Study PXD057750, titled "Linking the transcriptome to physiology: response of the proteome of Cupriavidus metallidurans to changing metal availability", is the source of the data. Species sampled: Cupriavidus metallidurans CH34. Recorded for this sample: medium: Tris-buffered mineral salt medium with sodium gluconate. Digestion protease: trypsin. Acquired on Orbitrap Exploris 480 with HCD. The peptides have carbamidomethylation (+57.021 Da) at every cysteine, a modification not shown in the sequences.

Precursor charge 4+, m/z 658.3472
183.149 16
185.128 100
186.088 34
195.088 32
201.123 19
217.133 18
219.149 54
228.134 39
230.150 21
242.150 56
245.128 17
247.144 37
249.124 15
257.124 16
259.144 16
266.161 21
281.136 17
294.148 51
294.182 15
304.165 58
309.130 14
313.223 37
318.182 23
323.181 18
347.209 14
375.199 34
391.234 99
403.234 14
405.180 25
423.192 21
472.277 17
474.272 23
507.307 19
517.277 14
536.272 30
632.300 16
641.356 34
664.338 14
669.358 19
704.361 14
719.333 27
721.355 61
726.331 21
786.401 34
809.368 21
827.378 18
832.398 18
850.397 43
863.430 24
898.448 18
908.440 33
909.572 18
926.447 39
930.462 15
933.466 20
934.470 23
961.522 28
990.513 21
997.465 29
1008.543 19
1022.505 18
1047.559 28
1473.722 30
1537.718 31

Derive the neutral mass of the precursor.
Applying (m/z − 1.00728) × 4 yields 2629.360 Da.

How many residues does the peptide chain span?
Residues: 24.

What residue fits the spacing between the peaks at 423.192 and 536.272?
The residue mass of leucine or isoleucine (L/I) is 113.084, which matches the gap of 113.080.

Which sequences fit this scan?
LAGVFVAIGHKPNTDLFEGQLEM(+15.99)K [very strong, 99%]

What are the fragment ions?
b2+ 185.13
int AGV 228.13
y2-CH4SO+ 230.15
b3+ 242.15
y2+ 294.15
int GVF 304.17
int FVA 318.18
int GHK 323.18
int AGVF 375.20
int GVFV 403.23
y3-H2O+ 405.18
y3+ 423.19
y4-CH4SO+ 472.28
b10-H2O++ 474.27
y4+ 536.27
y5+ 664.34
y6+ 721.36
y7-CH4SO+ 786.40
y7+ 850.40
y8-CH4SO+ 933.47
y8-CH4SO+ iso1 934.47
y18-CH4SO++ 990.51
y8+ 997.47
y18++ 1022.51
y13-CH4SO+ 1473.72
y13+ 1537.72

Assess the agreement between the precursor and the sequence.
Error in ppm: +0.9 (calculated m/z 658.3466).

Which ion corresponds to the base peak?
It is b2+ at m/z 185.128: the first 2 residues (LA), charge 1+.

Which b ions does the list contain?
b2 and b3.